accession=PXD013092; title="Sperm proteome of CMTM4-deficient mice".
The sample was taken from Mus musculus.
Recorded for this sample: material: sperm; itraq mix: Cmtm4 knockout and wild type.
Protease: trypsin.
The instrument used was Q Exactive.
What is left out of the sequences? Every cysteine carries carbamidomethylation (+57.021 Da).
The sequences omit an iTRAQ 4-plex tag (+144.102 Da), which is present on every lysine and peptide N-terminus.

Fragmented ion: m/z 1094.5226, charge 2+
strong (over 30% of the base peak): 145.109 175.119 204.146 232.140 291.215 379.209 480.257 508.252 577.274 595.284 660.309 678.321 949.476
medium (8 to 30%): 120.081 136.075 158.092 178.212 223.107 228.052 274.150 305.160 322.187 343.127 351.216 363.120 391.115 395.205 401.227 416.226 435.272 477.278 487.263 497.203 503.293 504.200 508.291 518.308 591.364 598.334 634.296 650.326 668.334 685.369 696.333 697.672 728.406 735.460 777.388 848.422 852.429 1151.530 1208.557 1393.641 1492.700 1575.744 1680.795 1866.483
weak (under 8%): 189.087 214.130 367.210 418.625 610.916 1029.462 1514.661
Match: SFESTVGQGSDTYSYIFR [0.99]
Formula: C95[13C]3H142N23[15N]O33 | Calculated monoisotopic mass: 2187.0242 Da | Error: +2.9 ppm | Explained intensity: 68% | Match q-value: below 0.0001 | Protein match: Cation-dependent mannose-6-phosphate receptor (M6pr, P24668) | Residues: 60-77 | Precursor neutral mass: 2187.031 Da | Residues the ladder does not order: S10-D11
Peaks accounted for: 120.081 is Imm-F, 136.075 is Imm-Y, 145.109 is intact tag, 158.092 is y(1)-NH3, 175.119 is y(1), 189.087 is ST internal, 204.146 is a(1), 232.140 is b(1), 305.160 is y(2)-NH3, 322.187 is y(2), 351.216 is a(2), 379.209 is b(2), 435.272 is y(3), 480.257 is a(3), 508.252 is b(3), 577.274 is b(4)-H2O, 595.284 is b(4), 598.334 is y(4), 668.334 is y(5)-NH3, 678.321 is b(5)-H2O, 685.369 is y(5), 696.333 is b(5), 777.388 is b(6)-H2O, 848.422 is y(6), 852.429 is b(7), 949.476 is y(7), 1151.530 is y(9), 1208.557 is y(10), 1393.641 is y(12), 1492.700 is y(13), 1575.744 is y(14)-H2O, 1680.795 is y(15)